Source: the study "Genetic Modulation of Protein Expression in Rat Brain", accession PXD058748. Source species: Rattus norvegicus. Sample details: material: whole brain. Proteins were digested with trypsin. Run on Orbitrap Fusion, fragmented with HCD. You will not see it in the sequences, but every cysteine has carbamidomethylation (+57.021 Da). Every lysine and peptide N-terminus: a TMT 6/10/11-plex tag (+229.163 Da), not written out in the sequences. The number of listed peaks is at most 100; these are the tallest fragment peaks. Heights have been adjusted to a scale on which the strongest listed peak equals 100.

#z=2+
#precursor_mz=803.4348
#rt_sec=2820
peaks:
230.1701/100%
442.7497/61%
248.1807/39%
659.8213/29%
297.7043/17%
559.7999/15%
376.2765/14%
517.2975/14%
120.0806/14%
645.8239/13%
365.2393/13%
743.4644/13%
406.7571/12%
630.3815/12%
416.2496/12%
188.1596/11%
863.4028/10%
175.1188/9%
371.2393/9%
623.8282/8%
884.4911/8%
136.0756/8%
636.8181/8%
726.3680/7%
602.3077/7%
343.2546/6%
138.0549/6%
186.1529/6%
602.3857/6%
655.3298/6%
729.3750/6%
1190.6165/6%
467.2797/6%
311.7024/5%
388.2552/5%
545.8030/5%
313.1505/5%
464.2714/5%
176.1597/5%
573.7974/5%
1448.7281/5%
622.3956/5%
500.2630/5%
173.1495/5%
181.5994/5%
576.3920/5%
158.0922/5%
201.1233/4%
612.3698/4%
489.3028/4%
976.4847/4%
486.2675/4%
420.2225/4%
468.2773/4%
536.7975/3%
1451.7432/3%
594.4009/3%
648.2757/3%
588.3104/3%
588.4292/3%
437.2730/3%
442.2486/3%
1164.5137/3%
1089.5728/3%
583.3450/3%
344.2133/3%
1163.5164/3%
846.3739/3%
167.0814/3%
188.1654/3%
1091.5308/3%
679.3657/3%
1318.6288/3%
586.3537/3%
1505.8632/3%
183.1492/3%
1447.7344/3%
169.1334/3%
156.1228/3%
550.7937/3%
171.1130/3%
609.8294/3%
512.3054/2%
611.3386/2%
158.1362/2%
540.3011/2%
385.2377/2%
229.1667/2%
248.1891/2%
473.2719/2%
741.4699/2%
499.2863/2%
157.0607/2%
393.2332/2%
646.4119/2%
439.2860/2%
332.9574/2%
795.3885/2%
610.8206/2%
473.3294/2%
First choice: WTLLPTNMSTGR [0.99]
Mods: only the fixed ones | Elemental formula: C68[13C]4H117N18[15N]O20S | Error: +0.2 ppm | Bond coverage: 6 of 11
Identified fragments: 158.0922: y1-NH3, 175.1188: y1, 230.1701: intact tag, 388.2552: a1, 416.2496: b1, 420.2225: y4, 489.3028: a2, 499.2863: b2-H2O, 517.2975: b2, 602.3857: a3, 612.3698: b3-H2O, 630.3815: b3, 648.2757: y6-NH3, 743.4644: b4, 846.3739: y8-NH3, 863.4028: y8, 976.4847: y9, 1089.5728: y10, 1190.6165: y11